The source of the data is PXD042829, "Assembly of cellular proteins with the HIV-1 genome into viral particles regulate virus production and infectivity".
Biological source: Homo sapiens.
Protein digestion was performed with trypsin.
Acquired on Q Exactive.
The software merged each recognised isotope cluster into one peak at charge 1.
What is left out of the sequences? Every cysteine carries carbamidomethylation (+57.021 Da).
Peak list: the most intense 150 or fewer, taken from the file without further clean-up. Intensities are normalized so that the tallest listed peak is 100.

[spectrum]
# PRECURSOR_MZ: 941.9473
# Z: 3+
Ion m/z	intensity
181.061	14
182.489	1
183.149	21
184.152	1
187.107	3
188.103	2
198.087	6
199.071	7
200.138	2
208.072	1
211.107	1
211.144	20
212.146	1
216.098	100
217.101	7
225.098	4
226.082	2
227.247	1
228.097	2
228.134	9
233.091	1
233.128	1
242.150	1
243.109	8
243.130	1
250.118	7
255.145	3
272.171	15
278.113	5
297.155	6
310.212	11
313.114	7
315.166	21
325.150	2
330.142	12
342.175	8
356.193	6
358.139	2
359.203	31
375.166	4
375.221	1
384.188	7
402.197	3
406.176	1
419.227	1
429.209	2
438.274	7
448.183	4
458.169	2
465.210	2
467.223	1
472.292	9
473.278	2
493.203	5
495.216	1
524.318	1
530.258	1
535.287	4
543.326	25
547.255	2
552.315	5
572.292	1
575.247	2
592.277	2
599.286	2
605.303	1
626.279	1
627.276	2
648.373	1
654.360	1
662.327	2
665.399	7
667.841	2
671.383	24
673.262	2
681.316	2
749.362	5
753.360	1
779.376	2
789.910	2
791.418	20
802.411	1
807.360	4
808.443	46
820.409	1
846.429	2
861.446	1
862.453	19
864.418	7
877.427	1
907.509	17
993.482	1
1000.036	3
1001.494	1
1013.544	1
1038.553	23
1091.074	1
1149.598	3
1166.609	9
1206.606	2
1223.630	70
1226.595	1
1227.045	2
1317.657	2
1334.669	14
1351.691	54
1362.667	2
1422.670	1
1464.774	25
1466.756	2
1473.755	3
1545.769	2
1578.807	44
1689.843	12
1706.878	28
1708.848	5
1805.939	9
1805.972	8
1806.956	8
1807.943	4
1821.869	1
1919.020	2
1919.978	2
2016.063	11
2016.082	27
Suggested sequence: none found